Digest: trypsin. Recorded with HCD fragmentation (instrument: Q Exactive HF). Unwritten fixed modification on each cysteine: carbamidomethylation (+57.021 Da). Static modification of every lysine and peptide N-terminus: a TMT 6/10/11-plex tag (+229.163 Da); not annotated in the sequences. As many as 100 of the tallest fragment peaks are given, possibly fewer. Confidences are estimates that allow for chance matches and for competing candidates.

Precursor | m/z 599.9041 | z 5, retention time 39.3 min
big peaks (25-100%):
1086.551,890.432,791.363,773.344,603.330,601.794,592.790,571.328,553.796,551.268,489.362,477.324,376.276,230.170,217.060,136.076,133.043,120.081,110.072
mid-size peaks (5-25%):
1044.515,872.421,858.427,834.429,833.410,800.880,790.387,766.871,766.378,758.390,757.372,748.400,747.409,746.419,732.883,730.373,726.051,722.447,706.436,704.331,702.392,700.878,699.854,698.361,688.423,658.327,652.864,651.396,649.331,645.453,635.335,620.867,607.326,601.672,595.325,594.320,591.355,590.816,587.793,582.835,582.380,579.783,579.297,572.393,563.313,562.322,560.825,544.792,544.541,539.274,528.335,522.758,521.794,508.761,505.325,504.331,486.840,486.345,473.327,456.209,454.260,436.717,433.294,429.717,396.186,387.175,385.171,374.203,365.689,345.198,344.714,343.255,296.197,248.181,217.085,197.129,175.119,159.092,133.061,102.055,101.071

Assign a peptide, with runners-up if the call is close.
SHFEQWGTLTDCVVM(ox)RDPNTK (confidence 0.99)

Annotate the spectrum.
101.07 is immonium Q, 102.06 is immonium E, 110.07 is immonium H, 120.08 is immonium F, 133.04 is immonium C(cam), 159.09 is immonium W, 230.17 is intact tag, 344.71 is y4++, 365.69 is b4++, 376.28 is y1+, 429.72 is b5++, 454.26 is b2+, 477.32 is y2+, 521.79 is y7-CH4SO++, 522.76 is b6++, 544.79 is y7-H2O++, 551.27 is b7++, 553.80 is y7++, 571.33 is y8-CH4SO++, 592.79 is b8-H2O++, 594.32 is y8-H2O++, 601.79 is b8++, 603.33 is y8++, 620.87 is y9-CH4SO++, 649.33 is b9-H2O++, 652.86 is y9++, 658.33 is b9++, 688.42 is y4+, 699.85 is b10-H2O++, 700.88 is y10-CH4SO++, 730.37 is b4+, 732.88 is y10++, 757.37 is b11-H2O++, 758.39 is y11-CH4SO++, 766.38 is b11++, 790.39 is y11++, 858.43 is b5+, 1044.52 is b6+

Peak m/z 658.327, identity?
m/z 658.327, ion b9++, the first 9 residues (SHFEQWGTL), charge 2+.

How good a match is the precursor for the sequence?
That is an error of +3.6 ppm, since the calculated m/z is 599.9019.